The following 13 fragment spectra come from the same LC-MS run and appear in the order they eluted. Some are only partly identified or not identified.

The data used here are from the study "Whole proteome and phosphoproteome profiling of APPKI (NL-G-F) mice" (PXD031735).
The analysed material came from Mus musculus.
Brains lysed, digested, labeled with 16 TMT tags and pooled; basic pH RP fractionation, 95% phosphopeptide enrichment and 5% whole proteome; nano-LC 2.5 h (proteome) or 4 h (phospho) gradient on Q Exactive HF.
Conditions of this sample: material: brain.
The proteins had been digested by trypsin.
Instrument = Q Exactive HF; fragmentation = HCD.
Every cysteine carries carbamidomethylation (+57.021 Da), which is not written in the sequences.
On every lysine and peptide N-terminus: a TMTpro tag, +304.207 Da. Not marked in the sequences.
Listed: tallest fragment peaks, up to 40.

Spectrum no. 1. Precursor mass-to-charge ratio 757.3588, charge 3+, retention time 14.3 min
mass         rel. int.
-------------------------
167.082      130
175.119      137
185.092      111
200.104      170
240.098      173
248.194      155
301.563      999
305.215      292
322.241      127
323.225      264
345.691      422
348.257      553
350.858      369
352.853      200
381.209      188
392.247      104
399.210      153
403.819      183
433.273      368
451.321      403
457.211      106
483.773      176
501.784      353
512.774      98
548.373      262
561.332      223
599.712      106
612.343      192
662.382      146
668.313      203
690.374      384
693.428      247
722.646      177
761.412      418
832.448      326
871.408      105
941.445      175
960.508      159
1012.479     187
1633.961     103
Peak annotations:
- y1, 175.119
- y3, 399.210
- b1, 433.273
- b2, 561.332
- b3, 690.374
- b4, 761.412
- b5, 832.448
- b6, 960.508
- y6-98, 668.313
- y9-98, 941.445
- y10-98, 1012.479
- a3, 662.382
- tag ion, 305.215
Proposed peptide: QQEAAQQAAATTAS[Phospho]EHSR picked at isotope +1
Conf.: 0.90
Lower-ranked matches: -
Bond coverage: 8 of 17 | Observed mass: 2269.055 Da (M+1 peak)

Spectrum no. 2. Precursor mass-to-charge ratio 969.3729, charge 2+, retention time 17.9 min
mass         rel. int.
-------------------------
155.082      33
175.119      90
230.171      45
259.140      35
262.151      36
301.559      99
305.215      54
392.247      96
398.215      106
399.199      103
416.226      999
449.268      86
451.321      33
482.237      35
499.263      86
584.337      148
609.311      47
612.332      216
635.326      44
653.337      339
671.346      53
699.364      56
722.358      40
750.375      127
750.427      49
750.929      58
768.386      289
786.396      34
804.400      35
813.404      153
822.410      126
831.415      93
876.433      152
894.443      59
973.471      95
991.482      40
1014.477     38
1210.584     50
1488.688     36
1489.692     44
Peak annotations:
- y1, 175.119
- y2, 262.151
- y4, 416.226
- b1, 392.247
- b2, 449.268
- b3, 612.332
- b4, 699.364
- y4-18, 398.215
- y4-17, 399.199
- y5-98, 499.263
- y7-98, 653.337
- b5-98, 768.386
- a3, 584.337
- int PG, 155.082
- tag ion, 305.215
Proposed peptide: SGYSS[Phospho]PGS[Phospho]PGT[Phospho]PGSR
Conf.: 0.70
Lower-ranked matches: other (0.30)
Observed mass: 1936.731 Da

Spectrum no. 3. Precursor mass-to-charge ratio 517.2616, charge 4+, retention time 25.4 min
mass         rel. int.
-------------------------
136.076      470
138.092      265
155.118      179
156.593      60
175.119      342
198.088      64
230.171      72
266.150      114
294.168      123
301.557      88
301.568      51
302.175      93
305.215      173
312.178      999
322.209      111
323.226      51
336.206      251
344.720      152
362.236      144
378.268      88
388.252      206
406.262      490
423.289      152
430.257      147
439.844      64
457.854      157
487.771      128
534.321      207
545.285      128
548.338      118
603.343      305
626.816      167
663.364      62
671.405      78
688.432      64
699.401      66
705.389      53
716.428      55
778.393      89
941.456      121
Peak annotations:
- y1, 175.119
- y2, 312.178
- y2^2, 156.593
- y4^2, 430.257
- y5^2, 487.771
- y6^2, 545.285
- y7^2, 626.816
- b1, 406.262
- b2, 534.321
- y2-18, 294.168
- b3-98, 603.343
- b4-98, 716.428
- a1, 378.268
- int DK, 548.338
- int DDK, 663.364
- int DDKN[Deamidated], 778.393
- imm. Y, 136.076
- tag ion, 305.215
Proposed peptide: TQS[Phospho]IYDDKN[Deamidated]HR
Conf.: 0.50
Lower-ranked matches: other (0.50)
Observed mass: 2065.017 Da

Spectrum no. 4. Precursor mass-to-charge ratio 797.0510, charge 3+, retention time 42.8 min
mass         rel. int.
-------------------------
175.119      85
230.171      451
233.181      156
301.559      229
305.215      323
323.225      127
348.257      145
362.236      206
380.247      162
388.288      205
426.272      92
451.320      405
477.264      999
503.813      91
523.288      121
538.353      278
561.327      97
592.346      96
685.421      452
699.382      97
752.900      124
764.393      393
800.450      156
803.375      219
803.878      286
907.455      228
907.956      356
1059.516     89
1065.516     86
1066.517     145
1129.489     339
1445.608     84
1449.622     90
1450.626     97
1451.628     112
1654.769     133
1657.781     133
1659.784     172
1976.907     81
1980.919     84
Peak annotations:
- y1, 451.320
- y2, 538.353
- y3, 685.421
- y4, 800.450
- b1, 362.236
- b2, 477.264
- y15-98^2, 907.455
- b14-98^2, 803.375
- tag ion, 305.215
- b14-98^2 13C, 803.878
- y15-98^2 13C, 907.956
Proposed peptide: GN[Deamidated]GSGGSRENS[Phospho]TVDFSK picked at isotope +1
Conf.: 0.85
Lower-ranked matches: other (0.15)
Bond coverage: 6 of 16 | Observed mass: 2388.131 Da (M+1 peak)

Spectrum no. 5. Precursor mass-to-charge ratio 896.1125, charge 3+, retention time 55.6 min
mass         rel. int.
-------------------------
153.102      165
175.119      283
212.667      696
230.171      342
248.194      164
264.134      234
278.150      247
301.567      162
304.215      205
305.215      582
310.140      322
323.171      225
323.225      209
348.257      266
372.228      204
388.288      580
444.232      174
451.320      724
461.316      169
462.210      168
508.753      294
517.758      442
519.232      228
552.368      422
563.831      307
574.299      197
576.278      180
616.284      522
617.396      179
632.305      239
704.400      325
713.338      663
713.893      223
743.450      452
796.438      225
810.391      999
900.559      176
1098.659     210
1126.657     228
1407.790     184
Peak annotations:
- y1, 451.320
- y2, 552.368
- y4, 796.438
- b6-98^2, 444.232
- b7-98^2, 508.753
- tag ion, 305.215
Proposed peptide: STHS[Phospho]STELLASM[Oxidation]GSVDETK picked at isotope +2
Conf.: 0.15
Lower-ranked matches: ST[Phospho]HSSTELLASM[Oxidation]GSVDETK picked at isotope +2 (0.10); STHSSTELLASM[Oxidation]GS[Phospho]VDETK picked at isotope +2 (0.10); STHSS[Phospho]TELLASM[Oxidation]GSVDETK picked at isotope +2 (0.10); other (0.55)
Observed mass: 2685.316 Da (M+2 peak)

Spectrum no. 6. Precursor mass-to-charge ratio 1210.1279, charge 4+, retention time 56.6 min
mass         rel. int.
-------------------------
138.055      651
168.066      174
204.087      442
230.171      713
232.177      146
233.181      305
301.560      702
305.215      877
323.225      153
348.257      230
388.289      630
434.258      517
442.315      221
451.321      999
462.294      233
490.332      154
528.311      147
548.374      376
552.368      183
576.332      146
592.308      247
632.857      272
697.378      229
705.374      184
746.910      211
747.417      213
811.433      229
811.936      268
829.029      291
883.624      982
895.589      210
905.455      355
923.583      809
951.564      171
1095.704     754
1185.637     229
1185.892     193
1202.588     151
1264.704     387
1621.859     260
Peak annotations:
- y1, 451.321
- y2, 883.624
- y2^2, 442.315
- y4, 1095.704
- y6^2, 829.029
- b1, 434.258
- b3, 923.583
- b3^2, 462.294
- b6, 1264.704
- b6^2, 632.857
- b7^2, 697.378
- b8^2, 746.910
- b9, 1621.859
- b9^2, 811.433
- a3, 895.589
- int GK, 490.332
- tag ion, 305.215
- b8^2 13C, 747.417
- b9^2 13C, 811.936
Proposed peptide: EGKPEDEVEPEDEEKS[Phospho]DEDEKPDKK picked at isotope +2
Conf.: 0.90
Lower-ranked matches: -
Bond coverage: 10 of 24 | Observed mass: 4836.482 Da (M+2 peak)

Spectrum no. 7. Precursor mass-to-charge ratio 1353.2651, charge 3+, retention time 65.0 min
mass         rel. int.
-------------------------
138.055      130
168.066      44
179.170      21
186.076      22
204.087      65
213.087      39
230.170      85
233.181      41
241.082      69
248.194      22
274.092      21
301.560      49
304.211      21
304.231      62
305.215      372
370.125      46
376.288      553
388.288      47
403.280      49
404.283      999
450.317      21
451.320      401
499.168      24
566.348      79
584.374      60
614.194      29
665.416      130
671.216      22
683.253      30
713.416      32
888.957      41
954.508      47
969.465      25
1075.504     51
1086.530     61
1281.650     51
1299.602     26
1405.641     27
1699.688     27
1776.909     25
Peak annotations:
- y1, 451.320
- y2, 566.348
- y3, 665.416
- y6, 954.508
- y9, 1281.650
- y13, 1776.909
- y13^2, 888.957
- b1, 404.283
- b3-98, 584.374
- b4-98, 713.416
- b7-98, 1086.530
- a1, 376.288
- tag ion, 305.215
Proposed peptide: VPT[Phospho]EEEDGSSLEADM[Oxidation]ECPNQRPTESSDVDK picked at isotope +2
Conf.: 0.80
Lower-ranked matches: VPT[Phospho]EEEDGSSLEADM[Oxidation]ECPN[Deamidated]QRPTESSDVDK picked at isotope +1 (0.05); other (0.15)
Observed mass: 4056.773 Da (M+2 peak)

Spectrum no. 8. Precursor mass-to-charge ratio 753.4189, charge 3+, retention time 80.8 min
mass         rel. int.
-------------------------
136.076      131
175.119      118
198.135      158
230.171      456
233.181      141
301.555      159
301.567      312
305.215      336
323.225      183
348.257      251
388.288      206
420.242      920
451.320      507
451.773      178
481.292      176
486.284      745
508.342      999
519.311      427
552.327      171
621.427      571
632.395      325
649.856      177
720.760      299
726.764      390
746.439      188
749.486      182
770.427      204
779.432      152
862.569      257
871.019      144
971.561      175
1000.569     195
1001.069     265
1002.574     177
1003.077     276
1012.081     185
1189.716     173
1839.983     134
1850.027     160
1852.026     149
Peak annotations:
- y1, 451.320
- y2, 508.342
- y3, 621.427
- y4, 749.486
- y5, 862.569
- b1, 420.242
- b2, 519.311
- b3, 632.395
- b4, 746.439
- b5^2, 451.773
- y13-98^2, 871.019
- b6-18, 971.561
- b6-18^2, 486.284
- b9-98^2, 649.856
- b11-98^2, 770.427
- precursor-98^3, 720.760
- tag ion, 305.215
Proposed peptide: DVINRSPT[Phospho]Q[Deamidated]LQLGK
Conf.: 0.75
Lower-ranked matches: DVINRS[Phospho]PTQLQLGK picked at isotope +1 (0.10)
Observed mass: 2257.235 Da

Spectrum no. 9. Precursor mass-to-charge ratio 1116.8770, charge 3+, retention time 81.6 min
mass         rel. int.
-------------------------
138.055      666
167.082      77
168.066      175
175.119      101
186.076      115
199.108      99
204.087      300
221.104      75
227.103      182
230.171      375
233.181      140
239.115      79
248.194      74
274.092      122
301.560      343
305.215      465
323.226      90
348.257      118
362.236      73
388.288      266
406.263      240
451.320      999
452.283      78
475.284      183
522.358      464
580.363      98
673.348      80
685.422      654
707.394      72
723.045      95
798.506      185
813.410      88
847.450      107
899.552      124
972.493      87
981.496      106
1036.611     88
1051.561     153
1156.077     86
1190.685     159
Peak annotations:
- y1, 451.320
- y2, 522.358
- y3, 685.422
- y4, 798.506
- y5, 899.552
- y6, 1036.611
- y8, 1190.685
- b1, 406.263
- y11-98^2, 707.394
- b2-98, 475.284
- b13-98^2, 813.410
- int HT-18, 221.104
- int HT, 239.115
- tag ion, 305.215
Proposed peptide: TS[Phospho]SESIYSRPGSSIPGS[Phospho]PGHTIYAK picked at isotope +1
Conf.: 0.45
Lower-ranked matches: TSS[Phospho]ESIYSRPGSSIPGS[Phospho]PGHTIYAK picked at isotope +1 (0.20); TSSES[Phospho]IYSRPGSSIPGS[Phospho]PGHTIYAK picked at isotope +1 (0.10); other (0.25)
Observed mass: 3347.609 Da (M+1 peak)

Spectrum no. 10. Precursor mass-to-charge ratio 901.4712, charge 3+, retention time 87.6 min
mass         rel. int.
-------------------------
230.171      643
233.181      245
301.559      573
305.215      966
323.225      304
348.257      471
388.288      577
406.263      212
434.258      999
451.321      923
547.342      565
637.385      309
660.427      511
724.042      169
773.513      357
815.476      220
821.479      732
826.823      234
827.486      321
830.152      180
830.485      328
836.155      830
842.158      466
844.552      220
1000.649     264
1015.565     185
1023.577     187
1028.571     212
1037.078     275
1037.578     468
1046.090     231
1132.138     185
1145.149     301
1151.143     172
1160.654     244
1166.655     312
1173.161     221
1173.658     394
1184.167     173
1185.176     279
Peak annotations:
- y1, 451.321
- y3, 637.385
- b1, 434.258
- b2, 547.342
- b3, 660.427
- b4, 773.513
- b5, 844.552
- b6, 1000.649
- a1, 406.263
- tag ion, 305.215
Proposed peptide: ELLLARPTS[Phospho]RTS[Phospho]FQGEK picked at isotope +1
Conf.: 0.20
Lower-ranked matches: ELLLARPTS[Phospho]RT[Phospho]SFQGEK picked at isotope +1 (0.15); ELLLARPT[Phospho]S[Phospho]RTSFQGEK picked at isotope +1 (0.15); ELLLARPTSRT[Phospho]S[Phospho]FQGEK picked at isotope +1 (0.15); other (0.35)
Observed mass: 2701.392 Da (M+1 peak)

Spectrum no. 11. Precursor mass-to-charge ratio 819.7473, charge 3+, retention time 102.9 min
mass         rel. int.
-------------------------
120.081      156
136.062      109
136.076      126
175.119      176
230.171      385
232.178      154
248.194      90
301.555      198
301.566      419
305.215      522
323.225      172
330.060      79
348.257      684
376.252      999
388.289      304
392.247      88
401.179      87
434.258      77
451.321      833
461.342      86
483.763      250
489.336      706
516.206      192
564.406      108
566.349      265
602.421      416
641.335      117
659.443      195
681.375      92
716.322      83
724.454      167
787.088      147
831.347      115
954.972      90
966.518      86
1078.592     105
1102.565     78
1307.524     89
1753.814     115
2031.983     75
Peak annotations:
- y1, 451.321
- y2, 566.349
- y3, 681.375
- y5, 966.518
- y5^2, 483.763
- y8^2, 641.335
- b1, 376.252
- b2, 489.336
- b3, 602.421
- b4, 659.443
- a1, 348.257
- a2, 461.342
- int DRE, 401.179
- int DRED, 516.206
- imm. F, 120.081
- tag ion, 305.215
Proposed peptide: ALLGFS[Phospho]SDVTDREDDK picked at isotope +1
Conf.: 0.65
Lower-ranked matches: ALLGFSS[Phospho]DVTDREDDK picked at isotope +1 (0.30)
Observed mass: 2456.220 Da (M+1 peak)

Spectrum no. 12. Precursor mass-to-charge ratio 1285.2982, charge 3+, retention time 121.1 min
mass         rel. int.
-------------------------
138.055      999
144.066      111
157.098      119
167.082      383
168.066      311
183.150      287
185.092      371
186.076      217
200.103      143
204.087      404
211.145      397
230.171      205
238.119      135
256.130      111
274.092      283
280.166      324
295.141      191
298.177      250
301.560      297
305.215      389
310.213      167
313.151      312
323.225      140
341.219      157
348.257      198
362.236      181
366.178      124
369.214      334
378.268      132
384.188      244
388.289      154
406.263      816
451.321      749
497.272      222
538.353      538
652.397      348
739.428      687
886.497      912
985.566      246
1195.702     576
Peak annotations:
- y1, 451.321
- y2, 538.353
- y3, 652.397
- y4, 739.428
- y5, 886.497
- y6, 985.566
- y8, 1195.702
- b1, 406.263
- a1, 378.268
- int APS-18, 238.119
- int APS, 256.130
- int PSL-18, 280.166
- int PSQ-18, 295.141
- int PSL, 298.177
- int PLV, 310.213
- int PSQ, 313.151
- int APSL, 369.214
- int PSQA, 384.188
- int PSLAQ, 497.272
- tag ion, 305.215
Proposed peptide: TPSS[Phospho]M[Oxidation]ENDSSNLDPSQAPSLAQPLVFSNSK picked at isotope +1
Conf.: 0.25
Lower-ranked matches: TPS[Phospho]SM[Oxidation]ENDSSNLDPSQAPSLAQPLVFSNSK picked at isotope +1 (0.20); TPSSM[Oxidation]ENDS[Phospho]SNLDPSQAPSLAQPLVFSNSK picked at isotope +1 (0.15); TPSSM[Oxidation]ENDSS[Phospho]NLDPSQAPSLAQPLVFSNSK picked at isotope +1 (0.10); other (0.30)
Observed mass: 3852.873 Da (M+1 peak)

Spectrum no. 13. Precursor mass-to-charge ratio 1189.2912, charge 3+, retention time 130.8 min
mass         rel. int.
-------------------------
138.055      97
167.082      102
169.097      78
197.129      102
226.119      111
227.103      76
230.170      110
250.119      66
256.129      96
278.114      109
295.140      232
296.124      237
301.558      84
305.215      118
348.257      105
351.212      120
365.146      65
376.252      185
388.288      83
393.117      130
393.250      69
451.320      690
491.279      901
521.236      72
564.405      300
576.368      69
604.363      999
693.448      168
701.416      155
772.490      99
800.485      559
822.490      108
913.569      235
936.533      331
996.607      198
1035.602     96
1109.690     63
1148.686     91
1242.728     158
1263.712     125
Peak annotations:
- y1, 451.320
- y2, 564.405
- y3, 693.448
- y4, 822.490
- y5, 936.533
- y6, 1035.602
- y7, 1148.686
- y8, 1263.712
- b1, 376.252
- b2, 491.279
- b3, 604.363
- b4, 701.416
- b5, 800.485
- b6, 913.569
- b9, 1242.728
- b7-18, 996.607
- b8-18, 1109.690
- a1, 348.257
- a3, 576.368
- a5, 772.490
- int PA, 169.097
- int PV, 197.129
- int PQ, 226.119
- int PE, 227.103
- int S[Phospho]PQ, 393.117
- tag ion, 305.215
Proposed peptide: ADLPVITIDPAS[Phospho]PQSPESVDLVNEELK picked at isotope +1
Conf.: 0.50
Lower-ranked matches: ADLPVITIDPASPQS[Phospho]PESVDLVNEELK picked at isotope +1 (0.35); ADLPVITIDPASPQSPES[Phospho]VDLVNEELK picked at isotope +1 (0.10)
Observed mass: 3564.852 Da (M+1 peak)